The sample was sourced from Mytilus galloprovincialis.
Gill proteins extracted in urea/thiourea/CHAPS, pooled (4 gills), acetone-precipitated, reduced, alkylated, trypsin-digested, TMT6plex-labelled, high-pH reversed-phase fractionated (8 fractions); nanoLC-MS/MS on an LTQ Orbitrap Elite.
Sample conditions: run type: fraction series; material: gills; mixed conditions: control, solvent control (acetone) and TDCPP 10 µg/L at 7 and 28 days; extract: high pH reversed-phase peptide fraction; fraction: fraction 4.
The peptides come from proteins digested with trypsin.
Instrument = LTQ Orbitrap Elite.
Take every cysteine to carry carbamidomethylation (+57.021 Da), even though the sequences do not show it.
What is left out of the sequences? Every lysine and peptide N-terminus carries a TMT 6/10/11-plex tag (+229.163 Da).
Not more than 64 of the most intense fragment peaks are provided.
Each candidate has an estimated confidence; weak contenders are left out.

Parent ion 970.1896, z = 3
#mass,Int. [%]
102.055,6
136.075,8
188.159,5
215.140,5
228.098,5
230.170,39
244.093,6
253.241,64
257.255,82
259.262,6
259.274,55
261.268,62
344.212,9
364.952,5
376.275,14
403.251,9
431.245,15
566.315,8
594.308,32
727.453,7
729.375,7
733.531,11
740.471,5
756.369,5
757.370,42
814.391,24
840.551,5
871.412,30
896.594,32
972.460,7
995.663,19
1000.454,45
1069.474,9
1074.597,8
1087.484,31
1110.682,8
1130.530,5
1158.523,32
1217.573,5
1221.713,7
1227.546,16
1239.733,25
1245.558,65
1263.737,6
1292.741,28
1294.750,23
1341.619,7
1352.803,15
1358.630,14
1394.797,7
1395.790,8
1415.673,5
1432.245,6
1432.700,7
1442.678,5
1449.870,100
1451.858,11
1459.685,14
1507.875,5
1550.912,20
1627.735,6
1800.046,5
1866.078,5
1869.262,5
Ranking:
  NSYYGGESASITPLEDVYKK (very strong)
Modifications: only the fixed ones; Elemental formula: C123[13C]12H209N26[15N]3O41; Calculated mass: 2907.5474 Da; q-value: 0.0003; Species: Mytilus galloprovincialis; Neutral mass: 2907.547 Da
Ion assignments: y1+ = 376.275; y2+ = 733.531; y3+ = 896.594; y4+ = 995.663; y5+ = 1110.682; y6+ = 1239.733; y7+ = 1352.803; y8+ = 1449.870; y9+ = 1550.912; b1+ = 344.212; b2+ = 431.245; b3+ = 594.308; b4+ = 757.370; b5+ = 814.391; b6+ = 871.412; b7+ = 1000.454; b8+ = 1087.484; b9+ = 1158.523; b10+ = 1245.558; b11+ = 1358.630; b12+ = 1459.685; y6-H2O+ = 1221.713; b8-H2O+ = 1069.474; b10-H2O+ = 1227.546; b11-NH3+ = 1341.619; a2+ = 403.251; a3+ = 566.315; a4+ = 729.375; a7+ = 972.460; a9+ = 1130.530; internal-IT = 215.140; internal-GGE = 244.093; E immonium = 102.055; Y immonium = 136.075; tag ion = 230.170